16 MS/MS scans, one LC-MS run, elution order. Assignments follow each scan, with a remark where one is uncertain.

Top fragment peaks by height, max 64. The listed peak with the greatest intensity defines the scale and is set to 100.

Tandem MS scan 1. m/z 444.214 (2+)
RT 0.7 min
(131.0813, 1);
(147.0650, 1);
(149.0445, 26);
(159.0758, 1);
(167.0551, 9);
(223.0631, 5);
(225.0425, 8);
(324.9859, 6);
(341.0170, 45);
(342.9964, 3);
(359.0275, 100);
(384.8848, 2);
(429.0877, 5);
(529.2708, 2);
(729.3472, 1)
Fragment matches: y4 = 529.2708, y6 = 729.3472, b2 = 159.0758, a2 = 131.0813
Proposed sequence: SAAEPQER
Estimated confidence: fairly confident, 90%
Mods: none; Theoretical neutral mass: 886.4145 Da; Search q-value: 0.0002

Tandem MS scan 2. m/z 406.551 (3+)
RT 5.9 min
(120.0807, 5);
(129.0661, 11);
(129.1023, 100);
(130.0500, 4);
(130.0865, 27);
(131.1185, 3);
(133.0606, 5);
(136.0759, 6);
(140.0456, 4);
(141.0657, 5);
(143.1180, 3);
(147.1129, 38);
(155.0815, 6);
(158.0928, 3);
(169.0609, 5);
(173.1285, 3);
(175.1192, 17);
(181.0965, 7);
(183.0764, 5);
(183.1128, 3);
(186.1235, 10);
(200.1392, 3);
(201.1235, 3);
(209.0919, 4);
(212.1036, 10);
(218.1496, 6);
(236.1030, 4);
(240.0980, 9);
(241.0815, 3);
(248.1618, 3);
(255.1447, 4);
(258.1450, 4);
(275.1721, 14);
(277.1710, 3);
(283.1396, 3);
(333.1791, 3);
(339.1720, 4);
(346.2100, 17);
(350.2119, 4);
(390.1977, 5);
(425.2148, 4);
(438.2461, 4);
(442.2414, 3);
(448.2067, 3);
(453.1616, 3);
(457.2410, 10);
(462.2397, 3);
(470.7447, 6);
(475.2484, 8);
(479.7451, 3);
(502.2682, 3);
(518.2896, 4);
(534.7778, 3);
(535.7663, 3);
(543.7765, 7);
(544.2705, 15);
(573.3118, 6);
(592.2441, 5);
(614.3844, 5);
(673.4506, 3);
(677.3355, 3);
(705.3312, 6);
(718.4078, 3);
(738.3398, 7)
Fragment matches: y1 = 147.1129, y3 = 390.1977, y4 = 518.2896, y6 = 718.4078, y1-H2O = 129.1023, y1-NH3 = 130.0865, y2-H2O = 258.1450, y8-H2O++ = 479.7451, y9-H2O++ = 543.7765, y9-NH3++ = 544.2705
Proposed sequence: IQEETVKNEK
Estimated confidence: fairly confident, 90%
Mods: none; Theoretical neutral mass: 1216.6299 Da; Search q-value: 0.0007

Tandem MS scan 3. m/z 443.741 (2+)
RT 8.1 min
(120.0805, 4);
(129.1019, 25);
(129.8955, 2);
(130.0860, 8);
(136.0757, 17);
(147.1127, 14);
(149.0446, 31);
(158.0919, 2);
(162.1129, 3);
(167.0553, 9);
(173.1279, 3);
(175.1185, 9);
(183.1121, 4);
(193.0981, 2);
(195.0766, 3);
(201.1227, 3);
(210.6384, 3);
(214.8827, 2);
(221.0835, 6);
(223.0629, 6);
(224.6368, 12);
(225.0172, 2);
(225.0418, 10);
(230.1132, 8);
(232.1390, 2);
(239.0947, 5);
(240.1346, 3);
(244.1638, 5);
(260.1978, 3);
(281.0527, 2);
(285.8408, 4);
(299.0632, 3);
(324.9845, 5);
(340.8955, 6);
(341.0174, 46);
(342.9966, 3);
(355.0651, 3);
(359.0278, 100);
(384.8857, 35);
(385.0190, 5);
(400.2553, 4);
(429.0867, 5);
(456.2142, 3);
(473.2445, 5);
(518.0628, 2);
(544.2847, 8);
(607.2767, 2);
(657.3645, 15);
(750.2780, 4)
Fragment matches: y1 = 175.1185, y4 = 473.2445, y5 = 544.2847, y6 = 657.3645, b2 = 230.1132, y1-NH3 = 158.0919, y4-NH3 = 456.2142
Proposed sequence: TQIAPNSR
Estimated confidence: fairly confident, 90%
Mods: none; Theoretical neutral mass: 885.4668 Da; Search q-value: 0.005

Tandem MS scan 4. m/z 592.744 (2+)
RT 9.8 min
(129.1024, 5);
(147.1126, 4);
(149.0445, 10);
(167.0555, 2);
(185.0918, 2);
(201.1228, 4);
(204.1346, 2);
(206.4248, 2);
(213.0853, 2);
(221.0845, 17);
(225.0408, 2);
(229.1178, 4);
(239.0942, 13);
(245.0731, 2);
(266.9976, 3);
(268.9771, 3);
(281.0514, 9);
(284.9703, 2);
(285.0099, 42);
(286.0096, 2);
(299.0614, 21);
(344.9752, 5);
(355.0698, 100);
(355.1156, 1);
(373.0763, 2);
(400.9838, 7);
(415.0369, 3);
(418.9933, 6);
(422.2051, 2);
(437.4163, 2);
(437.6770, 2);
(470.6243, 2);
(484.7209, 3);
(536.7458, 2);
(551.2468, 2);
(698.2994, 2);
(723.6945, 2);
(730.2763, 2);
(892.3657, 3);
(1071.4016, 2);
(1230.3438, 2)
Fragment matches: y1 = 147.1126, y2 = 204.1346, y4 = 422.2051, y5 = 551.2468, y9 = 1071.4016, b2 = 229.1178, y1-H2O = 129.1024, y8-CH4SO = 892.3657, a2 = 201.1228
Proposed sequence: LDEEM[Oxidation]EAM[Oxidation]GK
Estimated confidence: fairly confident, 90%
Mods: oxidation on M5 and oxidation on M8; Theoretical neutral mass: 1183.4737 Da; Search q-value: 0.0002

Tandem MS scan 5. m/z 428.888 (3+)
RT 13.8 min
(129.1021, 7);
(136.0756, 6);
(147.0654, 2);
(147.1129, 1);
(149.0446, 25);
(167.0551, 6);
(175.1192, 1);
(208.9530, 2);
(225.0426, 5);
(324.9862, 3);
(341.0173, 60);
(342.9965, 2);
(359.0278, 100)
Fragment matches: y1 = 147.1129, y1-H2O = 129.1021, Y immonium = 136.0756
Proposed sequence: YKEDVDLM[Oxidation]KK
Estimated confidence: tentative, 60%
Could also be: none of these (tentative, 40%)

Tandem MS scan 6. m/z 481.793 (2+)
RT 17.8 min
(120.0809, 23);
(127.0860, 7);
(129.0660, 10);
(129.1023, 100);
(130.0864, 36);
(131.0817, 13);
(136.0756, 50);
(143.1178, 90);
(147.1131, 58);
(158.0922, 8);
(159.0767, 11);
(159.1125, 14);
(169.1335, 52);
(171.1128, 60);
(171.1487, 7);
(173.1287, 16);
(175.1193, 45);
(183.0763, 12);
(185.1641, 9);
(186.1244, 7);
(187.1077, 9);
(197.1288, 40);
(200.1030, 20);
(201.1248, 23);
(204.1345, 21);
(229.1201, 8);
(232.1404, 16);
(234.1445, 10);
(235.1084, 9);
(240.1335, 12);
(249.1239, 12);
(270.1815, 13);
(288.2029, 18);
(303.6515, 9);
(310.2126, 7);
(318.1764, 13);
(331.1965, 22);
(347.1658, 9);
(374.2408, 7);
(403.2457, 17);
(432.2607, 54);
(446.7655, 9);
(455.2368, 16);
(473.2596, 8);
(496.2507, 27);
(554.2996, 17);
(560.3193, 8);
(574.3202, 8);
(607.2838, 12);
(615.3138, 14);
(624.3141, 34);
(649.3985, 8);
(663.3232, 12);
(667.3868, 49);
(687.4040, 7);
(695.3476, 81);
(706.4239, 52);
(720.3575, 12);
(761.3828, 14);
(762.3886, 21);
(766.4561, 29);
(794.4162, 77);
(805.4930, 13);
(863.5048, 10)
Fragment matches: y1 = 147.1131, y2 = 204.1345, y3 = 318.1764, y4 = 455.2368, y5 = 554.2996, y6 = 667.3868, y7 = 766.4561, y8 = 863.5048, y8++ = 432.2607, b2 = 197.1288, y1-H2O = 129.1023, y1-NH3 = 130.0864, y2-H2O = 186.1244, y2-NH3 = 187.1077, a2 = 169.1335, internal PVL = 310.2126
Proposed sequence: VPVLVHNGK
Estimated confidence: confident, 99%
Mods: none; Theoretical neutral mass: 961.5709 Da; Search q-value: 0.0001
Looks chimeric with: AVVAQSYAR (2+, m/z 482.76): b2 = 171.1128, y1 = 175.1193, b3 = 270.1815, y4 = 496.2507, y5 = 624.3141, y6 = 695.3476, y7 = 794.4162

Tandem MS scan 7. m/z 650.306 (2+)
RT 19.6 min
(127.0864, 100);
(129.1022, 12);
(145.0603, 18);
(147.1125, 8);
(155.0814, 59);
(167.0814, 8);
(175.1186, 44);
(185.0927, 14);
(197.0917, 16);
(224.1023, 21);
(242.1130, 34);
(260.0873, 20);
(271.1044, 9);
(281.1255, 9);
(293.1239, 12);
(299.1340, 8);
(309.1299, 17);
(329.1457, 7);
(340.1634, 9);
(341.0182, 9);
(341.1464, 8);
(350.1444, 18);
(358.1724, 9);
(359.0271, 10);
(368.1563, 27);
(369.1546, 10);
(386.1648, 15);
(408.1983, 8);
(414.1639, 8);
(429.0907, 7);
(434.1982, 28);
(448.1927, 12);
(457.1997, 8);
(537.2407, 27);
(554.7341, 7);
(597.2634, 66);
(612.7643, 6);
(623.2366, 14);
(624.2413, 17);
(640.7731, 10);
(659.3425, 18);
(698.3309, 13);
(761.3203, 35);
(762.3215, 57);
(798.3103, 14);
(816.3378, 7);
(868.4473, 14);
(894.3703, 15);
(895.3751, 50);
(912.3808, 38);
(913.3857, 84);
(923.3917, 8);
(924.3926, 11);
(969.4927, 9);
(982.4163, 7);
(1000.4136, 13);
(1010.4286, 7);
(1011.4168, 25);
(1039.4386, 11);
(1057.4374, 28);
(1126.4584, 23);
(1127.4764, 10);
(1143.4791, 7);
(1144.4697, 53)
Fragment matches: y1 = 147.1125, y6 = 698.3309, y8 = 868.4473, y9 = 969.4927, b2 = 145.0603, b3 = 260.0873, y1-H2O = 129.1022, b5-H2O = 414.1639
Proposed sequence: SGDATAVYASTEK
Estimated confidence: fairly confident, 90%
Mods: none; Theoretical neutral mass: 1298.5990 Da; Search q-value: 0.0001

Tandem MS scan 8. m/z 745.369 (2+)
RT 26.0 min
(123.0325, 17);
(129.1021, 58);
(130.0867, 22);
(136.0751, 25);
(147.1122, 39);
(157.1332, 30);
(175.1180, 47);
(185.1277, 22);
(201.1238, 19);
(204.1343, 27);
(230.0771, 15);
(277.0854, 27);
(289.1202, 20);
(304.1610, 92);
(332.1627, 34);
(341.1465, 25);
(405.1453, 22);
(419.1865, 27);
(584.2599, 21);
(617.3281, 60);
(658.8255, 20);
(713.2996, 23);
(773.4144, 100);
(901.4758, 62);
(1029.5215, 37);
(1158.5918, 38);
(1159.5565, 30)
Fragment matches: y1 = 175.1180, y2 = 304.1610, y3 = 419.1865, y5 = 617.3281, y7 = 773.4144, y8 = 901.4758, y9 = 1029.5215, b2 = 185.1277, b3 = 332.1627, a2 = 157.1332, internal M[Oxidation]E = 277.0854, internal M[Oxidation]EQ = 405.1453
Proposed sequence: AIM[Oxidation]EQQGVVVDER
Estimated confidence: confident, 99%
Mods: oxidation on M3; Theoretical neutral mass: 1488.7242 Da; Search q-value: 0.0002

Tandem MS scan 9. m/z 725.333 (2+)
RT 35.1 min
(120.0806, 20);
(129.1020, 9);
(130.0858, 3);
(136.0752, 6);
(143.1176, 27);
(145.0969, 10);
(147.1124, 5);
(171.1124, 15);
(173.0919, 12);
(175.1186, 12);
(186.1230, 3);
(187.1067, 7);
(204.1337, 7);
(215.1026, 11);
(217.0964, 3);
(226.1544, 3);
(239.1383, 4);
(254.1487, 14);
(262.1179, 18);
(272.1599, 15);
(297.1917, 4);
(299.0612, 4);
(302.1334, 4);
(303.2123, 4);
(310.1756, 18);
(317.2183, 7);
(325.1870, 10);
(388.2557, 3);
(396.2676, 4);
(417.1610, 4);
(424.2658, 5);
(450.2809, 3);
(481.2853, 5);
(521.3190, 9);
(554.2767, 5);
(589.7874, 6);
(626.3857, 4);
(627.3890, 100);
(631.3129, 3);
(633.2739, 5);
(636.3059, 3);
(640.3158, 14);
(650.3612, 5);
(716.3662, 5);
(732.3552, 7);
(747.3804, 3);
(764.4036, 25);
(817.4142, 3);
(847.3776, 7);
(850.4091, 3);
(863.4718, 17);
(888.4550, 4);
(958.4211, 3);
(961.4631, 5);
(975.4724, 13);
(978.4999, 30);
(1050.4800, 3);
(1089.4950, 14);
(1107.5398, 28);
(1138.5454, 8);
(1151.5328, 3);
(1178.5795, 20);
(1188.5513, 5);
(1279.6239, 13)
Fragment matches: y1 = 175.1186, y5 = 633.2739, y6 = 732.3552, y7 = 847.3776, y9 = 1089.4950, y10 = 1188.5513, b2 = 262.1179, y8-NH3 = 958.4211, F immonium = 120.0806
Proposed sequence: FNVNQDVEDVDR
Estimated confidence: fairly confident, 90%
Mods: none; Theoretical neutral mass: 1448.6532 Da; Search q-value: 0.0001; Protein: NADH dehydrogenase [ubiquinone] 1 beta subcomplex subunit 9 (CIB22, Q945M1); Protein positions: 52-63
Looks chimeric with: KGLTAEDVNEAFR (2+, m/z 725.37): b2 = 186.1230, y5 = 636.3059, y7 = 850.4091, y9 = 1050.4800, y10 = 1151.5328

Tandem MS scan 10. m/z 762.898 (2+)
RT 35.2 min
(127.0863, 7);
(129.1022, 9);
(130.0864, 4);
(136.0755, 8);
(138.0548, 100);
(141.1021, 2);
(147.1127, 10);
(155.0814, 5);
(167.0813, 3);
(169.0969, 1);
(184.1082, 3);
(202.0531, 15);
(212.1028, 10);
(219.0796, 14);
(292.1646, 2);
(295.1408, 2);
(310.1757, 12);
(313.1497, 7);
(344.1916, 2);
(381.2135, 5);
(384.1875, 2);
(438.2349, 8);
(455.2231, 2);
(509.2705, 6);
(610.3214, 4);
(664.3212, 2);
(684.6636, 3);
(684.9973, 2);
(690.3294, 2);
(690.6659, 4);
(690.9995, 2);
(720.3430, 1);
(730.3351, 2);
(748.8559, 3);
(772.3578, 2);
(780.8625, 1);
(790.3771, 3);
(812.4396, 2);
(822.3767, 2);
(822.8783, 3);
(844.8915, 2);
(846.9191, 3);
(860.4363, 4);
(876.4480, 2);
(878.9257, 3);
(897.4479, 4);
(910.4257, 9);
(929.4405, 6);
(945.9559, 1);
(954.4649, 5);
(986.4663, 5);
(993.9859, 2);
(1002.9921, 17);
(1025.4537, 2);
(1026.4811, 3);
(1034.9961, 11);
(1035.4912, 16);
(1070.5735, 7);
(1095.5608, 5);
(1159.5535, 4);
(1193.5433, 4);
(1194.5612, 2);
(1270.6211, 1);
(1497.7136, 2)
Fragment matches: y1 = 147.1127, y6 = 664.3212, y8 = 860.4363, y10 = 1070.5735, b2 = 169.0969, b5 = 455.2231, y1-H2O = 129.1022, y1-NH3 = 130.0864, a2 = 141.1021
Proposed sequence: APSAQPLPVSVSDEK
Estimated confidence: fairly confident, 90%
Mods: none; Theoretical neutral mass: 1523.7831 Da; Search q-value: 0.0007; Protein: Methionine aminotransferase BCAT4 (BCAT4, Q9LE06); Protein positions: 2-16
Looks chimeric with: AM[Oxidation]PNTLM[Oxidation]FRPADGNETAGAYK (3+, m/z 763.02): b2 = 219.0796, y2 = 310.1757, y3 = 381.2135, y4 = 438.2349, y5 = 509.2705, y6 = 610.3214, y9 = 910.4257, y10 = 1025.4537, y12 = 1193.5433

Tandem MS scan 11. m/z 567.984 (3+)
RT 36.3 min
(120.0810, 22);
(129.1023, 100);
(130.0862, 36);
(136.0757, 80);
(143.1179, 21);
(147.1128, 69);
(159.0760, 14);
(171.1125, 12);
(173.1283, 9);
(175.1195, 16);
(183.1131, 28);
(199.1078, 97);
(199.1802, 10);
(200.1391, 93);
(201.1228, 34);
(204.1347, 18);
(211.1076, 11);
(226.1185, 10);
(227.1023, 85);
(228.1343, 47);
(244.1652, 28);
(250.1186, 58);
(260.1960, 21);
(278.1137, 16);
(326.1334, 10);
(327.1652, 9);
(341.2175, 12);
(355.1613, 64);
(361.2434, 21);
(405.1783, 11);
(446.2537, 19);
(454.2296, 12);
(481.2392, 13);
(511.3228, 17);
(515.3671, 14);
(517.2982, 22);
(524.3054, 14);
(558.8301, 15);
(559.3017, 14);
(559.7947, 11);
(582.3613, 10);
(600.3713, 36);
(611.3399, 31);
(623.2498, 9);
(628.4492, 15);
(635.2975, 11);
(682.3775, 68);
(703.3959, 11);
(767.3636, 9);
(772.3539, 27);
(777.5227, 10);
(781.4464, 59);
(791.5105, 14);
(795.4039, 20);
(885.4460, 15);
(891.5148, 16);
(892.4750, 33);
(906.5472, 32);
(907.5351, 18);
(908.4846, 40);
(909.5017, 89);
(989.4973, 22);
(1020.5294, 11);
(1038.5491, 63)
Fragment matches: y1 = 147.1128, y5 = 517.2982, y7 = 703.3959, y11 = 989.4973, b6 = 600.3713, y1-H2O = 129.1023, y1-NH3 = 130.0862, b6-H2O = 582.3613
Proposed sequence: KGVTTIIGGGDSVAAVEK
Estimated confidence: fairly confident, 90%
Mods: none; Theoretical neutral mass: 1700.9309 Da; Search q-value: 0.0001
Looks chimeric with: NILTNVYGNK (2+, m/z 568.31): b2 = 228.1343, b3 = 341.2175, y4 = 481.2392, y7 = 795.4039, y8 = 908.4846

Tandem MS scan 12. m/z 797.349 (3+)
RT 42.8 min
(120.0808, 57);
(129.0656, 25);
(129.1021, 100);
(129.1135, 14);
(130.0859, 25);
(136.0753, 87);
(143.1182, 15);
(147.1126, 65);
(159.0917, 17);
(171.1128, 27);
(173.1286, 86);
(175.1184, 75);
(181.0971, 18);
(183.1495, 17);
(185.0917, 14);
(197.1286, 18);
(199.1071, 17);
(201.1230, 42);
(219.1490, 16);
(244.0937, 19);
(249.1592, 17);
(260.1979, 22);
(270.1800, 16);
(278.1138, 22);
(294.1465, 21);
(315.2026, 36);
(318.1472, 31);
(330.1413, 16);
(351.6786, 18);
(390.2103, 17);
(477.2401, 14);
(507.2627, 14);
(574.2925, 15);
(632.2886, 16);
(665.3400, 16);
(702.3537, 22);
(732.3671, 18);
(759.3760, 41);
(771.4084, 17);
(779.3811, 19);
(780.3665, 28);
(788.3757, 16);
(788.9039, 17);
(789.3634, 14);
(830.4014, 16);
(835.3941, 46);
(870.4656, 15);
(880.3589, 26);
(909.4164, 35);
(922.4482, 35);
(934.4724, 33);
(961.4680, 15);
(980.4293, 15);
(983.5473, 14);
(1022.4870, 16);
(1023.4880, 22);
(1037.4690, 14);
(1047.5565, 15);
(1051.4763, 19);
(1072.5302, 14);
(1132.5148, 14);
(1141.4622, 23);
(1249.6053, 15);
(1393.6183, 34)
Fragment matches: y1 = 175.1184, y3 = 390.2103, y4 = 477.2401, y6 = 702.3537, y6++ = 351.6786, y7 = 759.3760, y8 = 922.4482, y9 = 1051.4763, y11 = 1249.6053, b7 = 880.3589, b9 = 1141.4622, y5-H2O++ = 294.1465, internal YGP = 318.1472, F immonium = 120.0808, R immonium = 129.1135, Y immonium = 136.0753
Proposed sequence: YDSHYDVFNPTEYGPQSSQR
Estimated confidence: fairly confident, 90%
Mods: none; Theoretical neutral mass: 2389.0247 Da; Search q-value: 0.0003

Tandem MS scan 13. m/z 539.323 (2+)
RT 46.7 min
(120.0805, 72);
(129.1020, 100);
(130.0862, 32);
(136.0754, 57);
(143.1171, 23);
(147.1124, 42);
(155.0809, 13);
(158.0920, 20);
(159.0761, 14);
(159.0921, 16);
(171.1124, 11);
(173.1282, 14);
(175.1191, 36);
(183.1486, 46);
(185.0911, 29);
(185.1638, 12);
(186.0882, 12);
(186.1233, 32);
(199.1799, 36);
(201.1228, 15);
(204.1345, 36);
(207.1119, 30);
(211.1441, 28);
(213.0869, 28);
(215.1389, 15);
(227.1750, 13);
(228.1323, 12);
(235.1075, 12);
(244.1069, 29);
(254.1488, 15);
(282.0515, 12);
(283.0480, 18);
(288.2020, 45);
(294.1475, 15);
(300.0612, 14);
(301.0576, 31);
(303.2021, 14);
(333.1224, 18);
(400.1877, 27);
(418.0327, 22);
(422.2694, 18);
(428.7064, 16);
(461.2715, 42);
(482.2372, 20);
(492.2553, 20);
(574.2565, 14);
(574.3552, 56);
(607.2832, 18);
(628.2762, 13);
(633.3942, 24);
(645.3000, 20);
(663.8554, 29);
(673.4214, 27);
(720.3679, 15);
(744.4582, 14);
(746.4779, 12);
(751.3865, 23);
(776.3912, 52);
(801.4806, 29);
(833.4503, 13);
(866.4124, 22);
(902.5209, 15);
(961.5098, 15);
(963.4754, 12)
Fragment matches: y1 = 147.1124, y2 = 294.1475, y5 = 633.3942, y6 = 746.4779, y7++ = 422.2694, b2 = 235.1075, y1-H2O = 129.1020, y1-NH3 = 130.0862, a2 = 207.1119, Y immonium = 136.0754
Proposed sequence: YAPLILIM[Oxidation]K
Estimated confidence: confident, 99%
Mods: oxidation on M8; Theoretical neutral mass: 1076.6304 Da; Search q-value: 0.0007
Looks chimeric with: NAM[Oxidation]LAGAATGAVLSAVGK (3+, m/z 539.96): b2 = 186.0882, y2 = 204.1345, y3 = 303.2021, b3 = 333.1224, y5 = 461.2715, y6 = 574.3552, b7 = 645.3000, y7 = 673.4214, y8 = 744.4582, y9 = 801.4806, y10 = 902.5209

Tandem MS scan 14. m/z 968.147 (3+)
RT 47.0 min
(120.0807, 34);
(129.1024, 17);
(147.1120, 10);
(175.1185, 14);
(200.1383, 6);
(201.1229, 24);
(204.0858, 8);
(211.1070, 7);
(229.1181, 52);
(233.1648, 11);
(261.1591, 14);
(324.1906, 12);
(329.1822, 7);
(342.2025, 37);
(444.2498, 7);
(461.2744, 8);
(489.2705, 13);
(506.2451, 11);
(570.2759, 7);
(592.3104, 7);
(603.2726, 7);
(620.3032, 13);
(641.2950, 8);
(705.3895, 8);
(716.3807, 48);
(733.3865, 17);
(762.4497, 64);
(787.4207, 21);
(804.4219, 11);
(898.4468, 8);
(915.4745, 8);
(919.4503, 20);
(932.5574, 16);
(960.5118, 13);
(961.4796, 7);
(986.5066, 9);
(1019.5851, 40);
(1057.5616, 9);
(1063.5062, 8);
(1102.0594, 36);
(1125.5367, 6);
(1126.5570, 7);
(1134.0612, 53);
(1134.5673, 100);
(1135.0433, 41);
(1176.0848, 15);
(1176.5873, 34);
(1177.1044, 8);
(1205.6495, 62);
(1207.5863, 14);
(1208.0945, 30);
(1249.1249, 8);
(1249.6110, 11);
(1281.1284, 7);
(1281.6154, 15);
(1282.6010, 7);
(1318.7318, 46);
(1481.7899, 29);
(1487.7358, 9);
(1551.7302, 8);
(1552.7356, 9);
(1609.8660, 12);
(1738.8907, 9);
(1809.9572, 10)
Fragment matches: y1 = 147.1120, y4 = 506.2451, y6 = 716.3807, y7 = 787.4207, y8 = 915.4745, y9 = 986.5066, y10 = 1057.5616, y17++ = 898.4468, y21++ = 1134.0612, y22++ = 1207.5863, y23++ = 1281.1284, b2 = 229.1181, b3 = 342.2025, b4 = 489.2705, b6 = 733.3865, b7 = 804.4219, b23++ = 1249.6110, y1-H2O = 129.1024, y21-CH4SO++ = 1102.0594, y21-NH3++ = 1125.5367, y23-CH4SO++ = 1249.1249, b2-H2O = 211.1070, b3-H2O = 324.1906, a2 = 201.1229, a4 = 461.2744, internal PLTEE = 570.2759, F immonium = 120.0807, y21++ 13C = 1134.5673, y22++ 13C = 1208.0945
Proposed sequence: EVLFFPAM[Oxidation]RPPQEESAAAQAPLTEEK
Estimated confidence: confident, 99%
Mods: oxidation on M8; Theoretical neutral mass: 2901.4219 Da; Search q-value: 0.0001

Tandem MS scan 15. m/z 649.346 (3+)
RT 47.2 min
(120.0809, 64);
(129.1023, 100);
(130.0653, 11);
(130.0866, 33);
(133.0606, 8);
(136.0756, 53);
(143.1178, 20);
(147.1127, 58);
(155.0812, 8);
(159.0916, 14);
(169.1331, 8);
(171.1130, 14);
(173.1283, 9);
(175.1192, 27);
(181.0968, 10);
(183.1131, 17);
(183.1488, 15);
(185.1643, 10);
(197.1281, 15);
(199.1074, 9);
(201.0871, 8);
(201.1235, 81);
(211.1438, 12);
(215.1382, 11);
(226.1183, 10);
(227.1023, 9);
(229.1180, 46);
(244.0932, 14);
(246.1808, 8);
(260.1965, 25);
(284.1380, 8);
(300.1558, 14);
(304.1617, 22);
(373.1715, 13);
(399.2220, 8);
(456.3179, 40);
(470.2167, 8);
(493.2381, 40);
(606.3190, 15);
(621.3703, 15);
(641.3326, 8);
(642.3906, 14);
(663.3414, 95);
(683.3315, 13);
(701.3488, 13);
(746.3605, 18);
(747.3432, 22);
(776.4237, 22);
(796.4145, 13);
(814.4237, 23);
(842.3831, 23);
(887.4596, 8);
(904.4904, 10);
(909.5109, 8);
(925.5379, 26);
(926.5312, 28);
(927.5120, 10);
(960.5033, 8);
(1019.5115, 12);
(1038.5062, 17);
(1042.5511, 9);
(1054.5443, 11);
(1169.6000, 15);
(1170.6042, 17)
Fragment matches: y1 = 175.1192, y5 = 493.2381, y6 = 606.3190, y7 = 663.3414, y8 = 776.4237, y9 = 904.4904, y10 = 1019.5115, b2 = 229.1180, b6 = 701.3488, b7 = 814.4237, b8 = 927.5120, b9 = 1042.5511, b10 = 1170.6042, y9-NH3 = 887.4596, b6-H2O = 683.3315, b7-H2O = 796.4145, b8-H2O = 909.5109, a2 = 201.1235
Proposed sequence: EVTKDQILDQLGLGSSSR
Estimated confidence: confident, 99%
Mods: none; Theoretical neutral mass: 1945.0116 Da; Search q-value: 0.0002

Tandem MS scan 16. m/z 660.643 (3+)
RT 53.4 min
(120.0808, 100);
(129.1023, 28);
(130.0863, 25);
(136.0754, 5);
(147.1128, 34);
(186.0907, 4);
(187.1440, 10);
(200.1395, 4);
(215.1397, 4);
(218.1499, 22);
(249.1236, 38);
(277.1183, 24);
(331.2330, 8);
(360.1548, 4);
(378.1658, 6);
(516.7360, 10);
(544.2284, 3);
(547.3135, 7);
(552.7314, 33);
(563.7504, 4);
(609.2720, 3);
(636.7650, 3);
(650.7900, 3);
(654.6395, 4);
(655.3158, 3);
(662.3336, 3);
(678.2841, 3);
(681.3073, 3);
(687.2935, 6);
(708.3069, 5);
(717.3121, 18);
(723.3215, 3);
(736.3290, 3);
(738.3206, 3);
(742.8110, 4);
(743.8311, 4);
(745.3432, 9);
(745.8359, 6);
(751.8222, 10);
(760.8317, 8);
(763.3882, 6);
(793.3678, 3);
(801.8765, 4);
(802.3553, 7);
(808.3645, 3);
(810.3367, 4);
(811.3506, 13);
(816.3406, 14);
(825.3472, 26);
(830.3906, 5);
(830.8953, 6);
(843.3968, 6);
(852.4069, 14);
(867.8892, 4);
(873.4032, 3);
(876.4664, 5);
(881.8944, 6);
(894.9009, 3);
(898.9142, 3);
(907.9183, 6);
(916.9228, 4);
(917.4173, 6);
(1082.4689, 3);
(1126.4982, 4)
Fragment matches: y1 = 147.1128, y2 = 218.1499, y3 = 331.2330, y5 = 547.3135, y6 = 662.3336, b2 = 215.1397, b15++ = 717.3121, b16++ = 760.8317, b17++ = 825.3472, b18++ = 881.8944, b19++ = 917.4173, y1-H2O = 129.1023, y1-NH3 = 130.0863, y2-H2O = 200.1395, y15-NH3++ = 745.3432, b14-H2O++ = 650.7900, b15-H2O++ = 708.3069, b16-H2O++ = 751.8222, b17-H2O++ = 816.3406, a2 = 187.1440, precursor-H2O+++ = 654.6395
Proposed sequence: TISDGISGSGGDDRDSEIAK
Estimated confidence: fairly confident, 90%
Mods: none; Theoretical neutral mass: 1978.9080 Da; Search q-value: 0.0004; Protein: (thale cress) hypothetical protein (AT9943_LOCUS2883, A0A7G2DY29); Protein positions: 2-21

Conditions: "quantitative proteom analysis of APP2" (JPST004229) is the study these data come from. The analysed material came from Arabidopsis thaliana. The study examines how Rubisco large subunit (RbcL) in Arabidopsis is processed at its N-terminus by chloroplast aminopeptidases (MetAP1C, AMPP2) and the acetyltransferase GNAT7. It asks how disrupting this pathway affects Rubisco assembly, stimulation and stability. This dataset is a quantitative proteome analysis related to AMPP2. The proteins underwent trypsin digestion. Acquisition: HCD on Orbitrap Exploris 480.